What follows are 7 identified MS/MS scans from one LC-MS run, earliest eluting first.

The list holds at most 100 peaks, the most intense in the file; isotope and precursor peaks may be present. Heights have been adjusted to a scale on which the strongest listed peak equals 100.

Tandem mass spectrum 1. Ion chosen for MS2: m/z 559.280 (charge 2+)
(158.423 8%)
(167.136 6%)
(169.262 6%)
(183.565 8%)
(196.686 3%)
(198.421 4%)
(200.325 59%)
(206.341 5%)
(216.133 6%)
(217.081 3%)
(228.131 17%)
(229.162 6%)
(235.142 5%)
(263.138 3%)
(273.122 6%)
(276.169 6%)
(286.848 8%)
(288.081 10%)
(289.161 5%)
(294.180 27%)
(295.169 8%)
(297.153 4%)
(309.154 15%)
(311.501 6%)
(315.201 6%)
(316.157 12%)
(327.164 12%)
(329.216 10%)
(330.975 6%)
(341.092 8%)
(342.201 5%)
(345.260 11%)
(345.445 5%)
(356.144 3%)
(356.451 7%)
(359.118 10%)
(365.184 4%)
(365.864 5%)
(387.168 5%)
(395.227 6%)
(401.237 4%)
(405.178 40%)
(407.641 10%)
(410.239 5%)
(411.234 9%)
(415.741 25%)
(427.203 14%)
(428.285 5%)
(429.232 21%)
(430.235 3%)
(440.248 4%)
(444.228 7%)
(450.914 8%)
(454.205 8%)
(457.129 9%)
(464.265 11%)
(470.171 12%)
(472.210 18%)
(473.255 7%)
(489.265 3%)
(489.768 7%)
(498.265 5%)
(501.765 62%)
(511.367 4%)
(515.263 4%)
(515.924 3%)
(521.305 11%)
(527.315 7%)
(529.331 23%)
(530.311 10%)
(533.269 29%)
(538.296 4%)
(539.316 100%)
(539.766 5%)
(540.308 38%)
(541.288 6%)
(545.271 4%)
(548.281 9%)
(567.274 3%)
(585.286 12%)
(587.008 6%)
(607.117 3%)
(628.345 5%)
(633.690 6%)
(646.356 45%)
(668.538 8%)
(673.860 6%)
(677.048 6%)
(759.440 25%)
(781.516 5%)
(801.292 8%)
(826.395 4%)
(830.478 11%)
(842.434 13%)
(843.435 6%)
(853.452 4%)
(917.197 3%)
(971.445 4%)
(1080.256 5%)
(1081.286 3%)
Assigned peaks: 288.081 -> b3; 359.118 -> b4; 387.168 -> y3-H2O; 405.178 -> y3; 415.741 -> y7++; 473.255 -> y8++; 501.765 -> y9++; 515.263 -> y4-H2O; 533.269 -> y4; 567.274 -> b6-H2O; 585.286 -> b6; 646.356 -> y5; 759.440 -> y6; 830.478 -> y7; 971.445 -> b9
What it could be:
* DGDALLKPC[+58.0055]K	very likely, 90%
Measured neutral mass: 1116.545 Da

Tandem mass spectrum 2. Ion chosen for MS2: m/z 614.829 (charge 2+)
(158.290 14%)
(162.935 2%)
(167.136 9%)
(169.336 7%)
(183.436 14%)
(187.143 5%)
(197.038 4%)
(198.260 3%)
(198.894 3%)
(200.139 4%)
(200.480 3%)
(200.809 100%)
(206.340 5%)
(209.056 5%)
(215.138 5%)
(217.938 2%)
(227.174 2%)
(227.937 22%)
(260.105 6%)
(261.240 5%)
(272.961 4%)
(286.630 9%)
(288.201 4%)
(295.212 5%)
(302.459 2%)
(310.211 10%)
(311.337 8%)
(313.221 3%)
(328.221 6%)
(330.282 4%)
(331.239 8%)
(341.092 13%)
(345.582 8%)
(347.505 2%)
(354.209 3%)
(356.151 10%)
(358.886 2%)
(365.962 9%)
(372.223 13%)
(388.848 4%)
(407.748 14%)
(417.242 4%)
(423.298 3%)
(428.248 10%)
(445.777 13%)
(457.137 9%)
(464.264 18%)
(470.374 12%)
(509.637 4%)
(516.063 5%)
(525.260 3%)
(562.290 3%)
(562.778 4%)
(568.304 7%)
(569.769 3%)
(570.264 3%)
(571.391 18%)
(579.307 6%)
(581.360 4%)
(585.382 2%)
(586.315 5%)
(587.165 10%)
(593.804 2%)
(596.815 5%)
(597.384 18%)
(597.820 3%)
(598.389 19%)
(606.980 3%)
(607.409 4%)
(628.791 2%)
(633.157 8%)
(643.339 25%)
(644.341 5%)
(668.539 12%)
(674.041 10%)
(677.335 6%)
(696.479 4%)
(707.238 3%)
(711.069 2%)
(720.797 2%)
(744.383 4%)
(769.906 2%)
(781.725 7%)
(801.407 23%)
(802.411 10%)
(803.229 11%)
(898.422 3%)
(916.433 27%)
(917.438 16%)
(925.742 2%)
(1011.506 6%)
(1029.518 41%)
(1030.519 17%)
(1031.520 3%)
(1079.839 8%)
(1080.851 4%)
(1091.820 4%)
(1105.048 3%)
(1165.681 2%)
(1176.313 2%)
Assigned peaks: 200.139 -> b2; 295.212 -> b3-H2O; 313.221 -> b3; 417.242 -> y3; 428.248 -> b4; 568.304 -> b6-H2O; 579.307 -> y10++; 586.315 -> b6; 643.339 -> y5; 644.341 -> y5 13C; 744.383 -> y6; 801.407 -> y7; 802.411 -> y7 13C; 898.422 -> y8-H2O; 916.433 -> y8; 917.438 -> y8 13C; 1011.506 -> y9-H2O; 1029.518 -> y9; 1030.519 -> y9 13C; 1031.520 -> y9 13C2
What it could be:
* AKLDGTPELER	near certain, 99%
Elemental formula: C52H89N15O19
Bond coverage: 7 of 10
Measured neutral mass: 1227.643 Da

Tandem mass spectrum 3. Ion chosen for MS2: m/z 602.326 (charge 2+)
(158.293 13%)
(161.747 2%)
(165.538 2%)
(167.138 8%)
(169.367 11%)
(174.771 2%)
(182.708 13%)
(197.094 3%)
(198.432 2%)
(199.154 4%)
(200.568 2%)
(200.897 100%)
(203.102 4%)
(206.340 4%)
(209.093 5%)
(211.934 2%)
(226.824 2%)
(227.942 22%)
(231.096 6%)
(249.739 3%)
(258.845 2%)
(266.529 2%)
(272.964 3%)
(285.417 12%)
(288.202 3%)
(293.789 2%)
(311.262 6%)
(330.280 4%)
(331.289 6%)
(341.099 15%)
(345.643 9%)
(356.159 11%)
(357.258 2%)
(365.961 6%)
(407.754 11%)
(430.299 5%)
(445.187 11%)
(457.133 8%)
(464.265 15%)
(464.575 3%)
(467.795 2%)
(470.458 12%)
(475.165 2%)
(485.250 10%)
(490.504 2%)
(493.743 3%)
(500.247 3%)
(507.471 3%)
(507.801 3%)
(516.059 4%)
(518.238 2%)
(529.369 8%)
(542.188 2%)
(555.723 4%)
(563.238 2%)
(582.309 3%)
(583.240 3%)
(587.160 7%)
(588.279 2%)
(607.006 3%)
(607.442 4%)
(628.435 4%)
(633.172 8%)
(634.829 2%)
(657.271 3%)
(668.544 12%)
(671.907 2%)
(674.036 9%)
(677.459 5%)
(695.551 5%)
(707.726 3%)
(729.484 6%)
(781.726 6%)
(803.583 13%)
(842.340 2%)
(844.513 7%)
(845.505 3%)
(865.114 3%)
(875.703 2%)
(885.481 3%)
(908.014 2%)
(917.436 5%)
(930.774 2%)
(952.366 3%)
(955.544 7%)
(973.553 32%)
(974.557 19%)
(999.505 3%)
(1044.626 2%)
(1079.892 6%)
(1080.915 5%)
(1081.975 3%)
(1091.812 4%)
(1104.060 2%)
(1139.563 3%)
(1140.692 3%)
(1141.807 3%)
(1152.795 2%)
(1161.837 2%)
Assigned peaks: 203.102 -> a2; 231.096 -> b2; 430.299 -> y4; 475.165 -> b4; 529.369 -> y5; 628.435 -> y6; 657.271 -> b6-H2O; 729.484 -> y7; 844.513 -> y8; 955.544 -> y9-H2O; 973.553 -> y9; 974.557 -> y9 13C
What it could be:
* TEEDTVVAVLK	very likely, 90%
Elemental formula: C52H90N12O20
Bond coverage: 6 of 10
Measured neutral mass: 1202.637 Da

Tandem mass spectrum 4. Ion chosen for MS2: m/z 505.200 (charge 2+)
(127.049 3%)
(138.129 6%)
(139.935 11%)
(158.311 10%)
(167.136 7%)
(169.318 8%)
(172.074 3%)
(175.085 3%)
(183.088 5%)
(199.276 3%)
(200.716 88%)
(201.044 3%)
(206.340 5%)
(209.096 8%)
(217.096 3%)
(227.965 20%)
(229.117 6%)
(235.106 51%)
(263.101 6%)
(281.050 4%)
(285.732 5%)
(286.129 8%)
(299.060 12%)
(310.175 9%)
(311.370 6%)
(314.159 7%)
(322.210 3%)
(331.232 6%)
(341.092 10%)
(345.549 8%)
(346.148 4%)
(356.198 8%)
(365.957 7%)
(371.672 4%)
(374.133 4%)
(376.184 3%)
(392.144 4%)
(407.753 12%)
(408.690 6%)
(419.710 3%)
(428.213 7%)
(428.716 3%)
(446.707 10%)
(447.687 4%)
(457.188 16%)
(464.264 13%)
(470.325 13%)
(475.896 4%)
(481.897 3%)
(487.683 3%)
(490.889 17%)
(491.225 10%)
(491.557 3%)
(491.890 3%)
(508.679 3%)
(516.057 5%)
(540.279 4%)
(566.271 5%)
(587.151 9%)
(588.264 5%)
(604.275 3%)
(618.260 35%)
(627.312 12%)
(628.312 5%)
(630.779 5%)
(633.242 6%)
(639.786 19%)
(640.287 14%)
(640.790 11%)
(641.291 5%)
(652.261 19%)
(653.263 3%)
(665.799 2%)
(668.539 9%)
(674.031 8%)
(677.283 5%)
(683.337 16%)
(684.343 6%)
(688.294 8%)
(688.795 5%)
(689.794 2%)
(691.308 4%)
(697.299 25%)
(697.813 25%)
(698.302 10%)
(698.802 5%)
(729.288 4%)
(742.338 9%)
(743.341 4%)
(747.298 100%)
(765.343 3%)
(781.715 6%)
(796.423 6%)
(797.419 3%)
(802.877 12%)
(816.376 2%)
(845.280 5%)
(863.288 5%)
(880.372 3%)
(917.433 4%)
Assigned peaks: 235.106 -> a2; 263.101 -> b2; 310.175 -> y2; 374.133 -> b3-H2O; 392.144 -> b3; 447.687 -> y6++; 618.260 -> y4; 729.288 -> y5-H2O; 747.298 -> y5; 845.280 -> b6-H2O; 863.288 -> b6
What it could be:
* DFEC[+58.0055]FYK	very likely, 90%
Measured neutral mass: 1008.385 Da

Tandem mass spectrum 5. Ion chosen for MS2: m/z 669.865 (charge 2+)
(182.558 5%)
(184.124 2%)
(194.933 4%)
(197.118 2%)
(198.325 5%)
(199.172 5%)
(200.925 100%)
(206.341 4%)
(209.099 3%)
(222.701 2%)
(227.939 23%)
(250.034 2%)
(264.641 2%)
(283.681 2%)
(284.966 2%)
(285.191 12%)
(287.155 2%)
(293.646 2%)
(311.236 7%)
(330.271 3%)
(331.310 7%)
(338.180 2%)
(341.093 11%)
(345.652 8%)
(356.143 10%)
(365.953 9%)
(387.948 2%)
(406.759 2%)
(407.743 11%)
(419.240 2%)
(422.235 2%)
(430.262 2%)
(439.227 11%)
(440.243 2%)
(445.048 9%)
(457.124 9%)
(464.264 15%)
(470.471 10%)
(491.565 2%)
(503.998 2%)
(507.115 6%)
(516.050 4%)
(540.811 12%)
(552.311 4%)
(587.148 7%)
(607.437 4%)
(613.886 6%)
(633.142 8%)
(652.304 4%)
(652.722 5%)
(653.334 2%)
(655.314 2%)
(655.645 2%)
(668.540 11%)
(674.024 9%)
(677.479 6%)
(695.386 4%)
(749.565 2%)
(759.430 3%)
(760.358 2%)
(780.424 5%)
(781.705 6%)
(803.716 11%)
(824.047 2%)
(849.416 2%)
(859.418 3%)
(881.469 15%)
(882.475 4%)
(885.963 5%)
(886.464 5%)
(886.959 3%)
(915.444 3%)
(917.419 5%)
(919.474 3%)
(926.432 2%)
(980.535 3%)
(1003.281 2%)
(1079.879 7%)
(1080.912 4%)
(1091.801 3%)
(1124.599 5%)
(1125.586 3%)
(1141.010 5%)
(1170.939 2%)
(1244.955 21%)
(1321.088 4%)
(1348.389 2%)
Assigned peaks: 338.180 -> y2; 439.227 -> y3; 552.311 -> y4; 780.424 -> y6; 881.469 -> y7; 882.475 -> y7 13C; 980.535 -> y8; 1124.599 -> y10
What it could be:
* LTGSVTDLITYR	very likely, 90%
Elemental formula: C59H99N15O20
Bond coverage: 7 of 11
Measured neutral mass: 1337.715 Da

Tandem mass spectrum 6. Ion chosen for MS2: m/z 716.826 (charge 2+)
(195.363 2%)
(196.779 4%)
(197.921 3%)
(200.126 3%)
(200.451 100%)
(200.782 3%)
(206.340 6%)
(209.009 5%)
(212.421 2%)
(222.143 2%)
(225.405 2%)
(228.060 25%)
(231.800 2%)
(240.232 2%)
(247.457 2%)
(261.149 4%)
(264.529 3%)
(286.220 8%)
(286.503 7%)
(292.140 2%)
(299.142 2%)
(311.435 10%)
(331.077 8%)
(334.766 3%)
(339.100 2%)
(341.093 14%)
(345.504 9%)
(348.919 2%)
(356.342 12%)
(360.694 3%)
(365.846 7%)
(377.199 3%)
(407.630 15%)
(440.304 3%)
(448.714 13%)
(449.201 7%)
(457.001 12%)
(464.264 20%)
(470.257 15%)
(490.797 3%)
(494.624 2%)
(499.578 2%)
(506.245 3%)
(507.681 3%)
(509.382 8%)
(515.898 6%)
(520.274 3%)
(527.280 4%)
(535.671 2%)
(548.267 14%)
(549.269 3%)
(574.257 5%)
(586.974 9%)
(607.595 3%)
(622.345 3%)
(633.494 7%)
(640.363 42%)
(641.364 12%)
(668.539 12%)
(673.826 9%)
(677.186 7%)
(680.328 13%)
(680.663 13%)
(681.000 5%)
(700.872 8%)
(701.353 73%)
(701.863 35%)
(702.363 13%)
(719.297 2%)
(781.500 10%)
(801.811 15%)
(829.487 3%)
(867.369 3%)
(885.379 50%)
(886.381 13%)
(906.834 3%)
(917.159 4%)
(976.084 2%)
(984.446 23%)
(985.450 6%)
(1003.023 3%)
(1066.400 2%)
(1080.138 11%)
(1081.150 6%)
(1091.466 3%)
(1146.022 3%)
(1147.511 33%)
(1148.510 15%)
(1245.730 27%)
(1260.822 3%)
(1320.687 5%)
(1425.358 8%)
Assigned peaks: 377.199 -> y3; 449.201 -> b4; 506.245 -> y4; 520.274 -> a5; 548.267 -> b5; 549.269 -> b5 13C; 574.257 -> y9++; 867.369 -> y7-H2O; 885.379 -> y7; 886.381 -> y7 13C; 984.446 -> y8; 985.450 -> y8 13C; 1147.511 -> y9; 1148.510 -> y9 13C
What it could be:
* DGIYVYDTETEK	very likely, 90%
Elemental formula: C63H93N13O25
Bond coverage: 5 of 11
Measured neutral mass: 1431.637 Da

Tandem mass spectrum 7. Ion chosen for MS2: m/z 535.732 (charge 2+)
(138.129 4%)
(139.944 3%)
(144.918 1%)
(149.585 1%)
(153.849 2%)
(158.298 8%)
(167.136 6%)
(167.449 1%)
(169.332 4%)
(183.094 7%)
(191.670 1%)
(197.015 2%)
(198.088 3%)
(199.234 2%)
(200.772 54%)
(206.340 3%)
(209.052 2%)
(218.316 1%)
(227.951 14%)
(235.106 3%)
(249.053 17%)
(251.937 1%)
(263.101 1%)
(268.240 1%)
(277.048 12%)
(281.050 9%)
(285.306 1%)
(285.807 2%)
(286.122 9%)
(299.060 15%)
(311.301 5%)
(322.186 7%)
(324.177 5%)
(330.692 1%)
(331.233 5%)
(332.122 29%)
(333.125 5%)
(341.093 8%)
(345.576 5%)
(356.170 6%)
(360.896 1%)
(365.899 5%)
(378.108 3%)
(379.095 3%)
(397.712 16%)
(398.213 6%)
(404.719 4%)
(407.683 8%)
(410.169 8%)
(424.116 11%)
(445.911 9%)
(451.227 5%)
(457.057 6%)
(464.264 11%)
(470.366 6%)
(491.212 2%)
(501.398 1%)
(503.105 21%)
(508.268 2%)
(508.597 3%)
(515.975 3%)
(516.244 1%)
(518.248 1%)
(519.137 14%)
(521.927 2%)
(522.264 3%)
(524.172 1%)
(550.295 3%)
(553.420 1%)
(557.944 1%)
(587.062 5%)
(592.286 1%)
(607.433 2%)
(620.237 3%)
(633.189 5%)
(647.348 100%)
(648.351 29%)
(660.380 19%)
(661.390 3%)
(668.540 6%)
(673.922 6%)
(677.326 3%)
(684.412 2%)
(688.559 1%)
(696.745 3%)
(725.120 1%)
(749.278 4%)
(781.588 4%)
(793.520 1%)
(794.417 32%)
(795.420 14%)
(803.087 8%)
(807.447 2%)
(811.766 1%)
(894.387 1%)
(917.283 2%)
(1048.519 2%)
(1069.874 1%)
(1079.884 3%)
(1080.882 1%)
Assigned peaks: 249.053 -> a2; 277.048 -> b2; 322.186 -> y2; 324.177 -> y5++; 397.712 -> y6++; 398.213 -> y6++ 13C; 424.116 -> b3; 451.227 -> y3; 550.295 -> y4; 620.237 -> b5; 647.348 -> y5; 648.351 -> y5 13C; 749.278 -> b6; 794.417 -> y6; 795.420 -> y6 13C
What it could be:
* DC[+58.0055]FPVEFR	very likely, 90%
Measured neutral mass: 1069.449 Da

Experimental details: Organism(s): Bombyx mori. Enzyme used for proteolysis: trypsin. Instrument: LTQ Orbitrap.